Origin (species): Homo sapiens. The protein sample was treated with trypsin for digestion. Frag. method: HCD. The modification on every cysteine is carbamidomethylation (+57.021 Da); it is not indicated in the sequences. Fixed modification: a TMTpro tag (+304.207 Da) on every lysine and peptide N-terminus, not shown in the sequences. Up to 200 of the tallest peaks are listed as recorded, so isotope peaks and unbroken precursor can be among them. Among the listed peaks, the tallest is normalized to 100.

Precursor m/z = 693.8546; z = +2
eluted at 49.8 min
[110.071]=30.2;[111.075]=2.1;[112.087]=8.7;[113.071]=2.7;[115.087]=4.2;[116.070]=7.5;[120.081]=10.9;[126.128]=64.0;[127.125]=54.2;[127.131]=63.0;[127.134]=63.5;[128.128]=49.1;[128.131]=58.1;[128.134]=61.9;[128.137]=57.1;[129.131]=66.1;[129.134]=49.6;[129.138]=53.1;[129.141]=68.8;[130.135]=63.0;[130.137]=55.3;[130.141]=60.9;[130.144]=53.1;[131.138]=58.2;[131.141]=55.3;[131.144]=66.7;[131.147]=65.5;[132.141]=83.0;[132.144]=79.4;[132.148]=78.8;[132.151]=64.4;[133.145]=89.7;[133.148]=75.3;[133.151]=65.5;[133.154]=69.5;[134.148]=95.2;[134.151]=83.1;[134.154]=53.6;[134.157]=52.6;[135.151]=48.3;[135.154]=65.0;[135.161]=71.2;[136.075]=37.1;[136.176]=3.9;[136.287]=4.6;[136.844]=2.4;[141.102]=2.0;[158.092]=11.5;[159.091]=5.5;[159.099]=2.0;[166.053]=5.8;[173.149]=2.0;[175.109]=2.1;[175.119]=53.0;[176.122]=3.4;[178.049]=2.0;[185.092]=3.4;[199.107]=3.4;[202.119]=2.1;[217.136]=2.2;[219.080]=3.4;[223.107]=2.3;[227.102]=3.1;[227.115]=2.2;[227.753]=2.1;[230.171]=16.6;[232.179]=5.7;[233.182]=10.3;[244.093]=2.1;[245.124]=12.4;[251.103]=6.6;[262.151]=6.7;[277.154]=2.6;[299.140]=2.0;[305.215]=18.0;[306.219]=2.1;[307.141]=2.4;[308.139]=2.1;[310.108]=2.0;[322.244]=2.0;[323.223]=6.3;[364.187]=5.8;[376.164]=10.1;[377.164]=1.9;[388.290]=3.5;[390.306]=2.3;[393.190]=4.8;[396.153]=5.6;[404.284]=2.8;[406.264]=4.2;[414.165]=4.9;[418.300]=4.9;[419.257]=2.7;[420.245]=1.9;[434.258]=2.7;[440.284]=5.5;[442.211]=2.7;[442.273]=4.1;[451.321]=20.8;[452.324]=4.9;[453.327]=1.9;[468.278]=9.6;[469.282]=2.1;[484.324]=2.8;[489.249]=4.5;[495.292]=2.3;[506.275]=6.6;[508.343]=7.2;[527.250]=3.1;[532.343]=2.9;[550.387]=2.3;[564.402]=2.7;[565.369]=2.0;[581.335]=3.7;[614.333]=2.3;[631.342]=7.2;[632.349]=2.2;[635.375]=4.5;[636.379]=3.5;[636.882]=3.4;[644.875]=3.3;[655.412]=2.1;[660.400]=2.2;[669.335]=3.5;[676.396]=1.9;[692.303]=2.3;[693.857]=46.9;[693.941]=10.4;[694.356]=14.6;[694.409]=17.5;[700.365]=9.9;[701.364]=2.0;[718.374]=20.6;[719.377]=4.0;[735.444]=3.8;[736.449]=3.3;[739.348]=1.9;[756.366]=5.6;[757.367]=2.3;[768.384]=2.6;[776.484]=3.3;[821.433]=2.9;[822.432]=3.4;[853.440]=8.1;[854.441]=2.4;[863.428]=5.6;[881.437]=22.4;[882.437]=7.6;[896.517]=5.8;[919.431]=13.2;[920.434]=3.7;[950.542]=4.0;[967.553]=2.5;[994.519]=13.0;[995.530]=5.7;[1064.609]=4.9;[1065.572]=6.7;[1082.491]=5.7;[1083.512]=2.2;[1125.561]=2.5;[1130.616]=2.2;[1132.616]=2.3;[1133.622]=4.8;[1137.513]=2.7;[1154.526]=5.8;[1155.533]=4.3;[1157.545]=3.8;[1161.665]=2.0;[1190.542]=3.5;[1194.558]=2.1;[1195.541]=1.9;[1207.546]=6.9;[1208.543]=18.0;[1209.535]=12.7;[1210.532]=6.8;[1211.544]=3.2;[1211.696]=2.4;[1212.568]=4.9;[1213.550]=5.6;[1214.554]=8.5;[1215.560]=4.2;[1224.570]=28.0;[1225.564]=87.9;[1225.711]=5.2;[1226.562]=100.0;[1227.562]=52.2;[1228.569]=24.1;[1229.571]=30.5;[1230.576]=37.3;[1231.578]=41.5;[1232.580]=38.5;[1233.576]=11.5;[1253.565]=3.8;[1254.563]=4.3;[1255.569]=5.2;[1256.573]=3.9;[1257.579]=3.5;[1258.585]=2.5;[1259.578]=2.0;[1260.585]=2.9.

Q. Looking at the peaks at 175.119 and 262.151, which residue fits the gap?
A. The peaks are 87.032 apart, matching serine (S) with residue mass 87.032.

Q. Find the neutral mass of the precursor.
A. 1385.695 Da, obtained as 2 × (m/z − 1.00728).

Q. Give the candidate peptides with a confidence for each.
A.
* YYSYLMSR	99%

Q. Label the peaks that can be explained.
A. 175.119 [y1 +R] | 262.151 [y2 +S] | 393.190 [y3 +M] | 506.275 [y4 +L] | 669.335 [y5 +Y] | 756.366 [y6 +S] | 919.431 [y7 +Y] | 468.278 [b1 +Y] | 631.342 [b2 +Y] | 718.374 [b3 +S] | 881.437 [b4 +Y] | 994.519 [b5 +L] | 1125.561 [b6 +M] | 158.092 [y1-17] | 245.124 [y2-17] | 376.164 [y3-17] | 489.249 [y4-17] | 739.348 [y6-17] | 700.365 [b3-18] | 863.428 [b4-18] | 440.284 [a1] | 853.440 [a4] | 693.857 [parent^2+] | 364.187 [SYL internal] | 396.153 [YSY-18 internal] | 414.165 [YSY internal] | 527.250 [YSYL internal] | 112.087 [immonium R-17] | 136.075 [immonium Y] | 305.215 [whole tag] | 126.128 [reporter] | 127.125 [reporter] | 127.131 [reporter] | 127.134 [reporter] | 128.128 [reporter] | 128.131 [reporter] | 128.134 [reporter] | 128.137 [reporter] | 129.131 [reporter] | 129.134 [reporter] | 129.138 [reporter] | 129.141 [reporter] | 130.135 [reporter] | 130.137 [reporter] | 130.141 [reporter] | 130.144 [reporter] | 131.138 [reporter] | 131.141 [reporter] | 131.144 [reporter] | 131.147 [reporter] | 132.141 [reporter] | 132.144 [reporter] | 132.148 [reporter] | 132.151 [reporter] | 133.145 [reporter] | 133.148 [reporter] | 133.151 [reporter] | 133.154 [reporter] | 134.148 [reporter] | 134.151 [reporter] | 134.154 [reporter] | 134.157 [reporter] | 135.151 [reporter] | 135.154 [reporter] | 135.161 [reporter] | 176.122 [y1 13C] | 306.219 [whole tag 13C] | 377.164 [y3-17 13C] | 469.282 [b1 13C] | 632.349 [b2 13C] | 694.356 [parent^2+ 13C] | 701.364 [b3-18 13C] | 719.377 [b3 13C] | 757.367 [y6 13C] | 854.441 [a4 13C] | 882.437 [b4 13C] | 920.434 [y7 13C] | 995.530 [b5 13C]

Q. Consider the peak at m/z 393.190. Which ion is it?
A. m/z 393.190 is identified as y3, representing the last 3 residues (MSR), charge 1+.

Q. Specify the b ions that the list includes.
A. b1, b2, b3, b4, b5 and b6.

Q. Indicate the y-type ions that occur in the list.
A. y1, y2, y3, y4, y5, y6 and y7.

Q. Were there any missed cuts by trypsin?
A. None were missed.